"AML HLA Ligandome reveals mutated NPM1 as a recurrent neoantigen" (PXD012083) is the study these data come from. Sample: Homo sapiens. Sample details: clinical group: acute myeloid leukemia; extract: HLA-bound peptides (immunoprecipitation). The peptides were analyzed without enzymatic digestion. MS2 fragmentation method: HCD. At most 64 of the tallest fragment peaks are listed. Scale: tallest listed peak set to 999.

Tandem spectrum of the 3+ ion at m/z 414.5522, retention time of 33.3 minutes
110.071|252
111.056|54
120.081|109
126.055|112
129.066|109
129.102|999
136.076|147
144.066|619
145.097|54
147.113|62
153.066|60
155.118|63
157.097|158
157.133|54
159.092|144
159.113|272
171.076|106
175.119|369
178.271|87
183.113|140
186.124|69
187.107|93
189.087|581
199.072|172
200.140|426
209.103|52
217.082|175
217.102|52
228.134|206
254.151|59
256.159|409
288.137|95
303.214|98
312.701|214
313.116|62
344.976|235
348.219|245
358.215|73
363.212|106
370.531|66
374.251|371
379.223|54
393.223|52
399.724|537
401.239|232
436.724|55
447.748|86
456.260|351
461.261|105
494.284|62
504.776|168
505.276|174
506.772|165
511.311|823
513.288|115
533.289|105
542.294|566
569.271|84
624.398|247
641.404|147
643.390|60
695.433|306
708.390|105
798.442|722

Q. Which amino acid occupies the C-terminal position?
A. Arginine, R.

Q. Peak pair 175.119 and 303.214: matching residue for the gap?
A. The step is 128.095; lysine (K) has residue mass 128.095 and matches it.

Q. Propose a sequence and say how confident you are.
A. DTNLCAIHAKR (0.99)

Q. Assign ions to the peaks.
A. 110.071: imm. H, 175.119: y1, 189.087: a2, 199.072: b2-H2O, 200.140: int(AK), 209.103: int(HA), 217.082: b2, 217.102: int(LC), 228.134: int(NL), 256.159: y4++, 288.137: int(LCA), 303.214: y2, 312.701: y5++, 313.116: b3-H2O, 348.219: y6++, 374.251: y3, 393.223: int(AIHA), 399.724: y7++, 447.748: y8-NH3++, 494.284: y4-NH3, 504.776: y9-NH3++, 505.276: y9-NH3++ isotope, 511.311: y4, 513.288: y9++, 624.398: y5, 695.433: y6, 798.442: y7